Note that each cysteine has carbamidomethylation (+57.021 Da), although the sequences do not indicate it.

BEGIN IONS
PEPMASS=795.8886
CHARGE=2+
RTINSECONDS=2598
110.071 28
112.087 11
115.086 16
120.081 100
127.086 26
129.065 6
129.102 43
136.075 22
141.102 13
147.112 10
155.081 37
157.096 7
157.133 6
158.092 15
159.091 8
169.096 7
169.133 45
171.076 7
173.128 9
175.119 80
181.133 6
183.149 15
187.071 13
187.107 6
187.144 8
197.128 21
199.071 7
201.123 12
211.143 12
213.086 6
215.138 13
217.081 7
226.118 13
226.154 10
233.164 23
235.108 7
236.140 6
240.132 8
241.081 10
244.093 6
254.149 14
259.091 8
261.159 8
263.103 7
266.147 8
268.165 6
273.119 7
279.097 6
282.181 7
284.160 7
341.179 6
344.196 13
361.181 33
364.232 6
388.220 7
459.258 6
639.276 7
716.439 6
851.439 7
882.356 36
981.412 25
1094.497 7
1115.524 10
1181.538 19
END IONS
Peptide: GVGPVSLVGGEYDADR
Assignment confidence: 99%
Close rivals: -
PTMs: none | Molecular formula: C68H107N19O25 | Calculated mass: 1589.7686 Da | Mass error: -3.7 ppm | Backbone bonds with an ion: 8 of 15 | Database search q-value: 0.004 | Measured neutral mass: 1589.763 Da | Residues the ladder does not order: G1-V2, G3-V5, G9-E11, Y12-D13, A14-D15
Peak identities: 175.119 y1, 129.102 a2, 882.356 y8, 361.181 y3, 981.412 y9, 136.075 imm(Y), 1181.538 y11, 158.092 y1-NH3, 254.149 internal VGP, 112.087 imm(R-NH3), 266.147 internal PVS-H2O, 1094.497 y10, 273.119 y2-NH3, 284.160 internal PVS, 157.096 b2, 639.276 y5, 244.093 internal GGE, 341.179 internal GPVS

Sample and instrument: Digestion: trypsin. MS2 fragmentation method: HCD.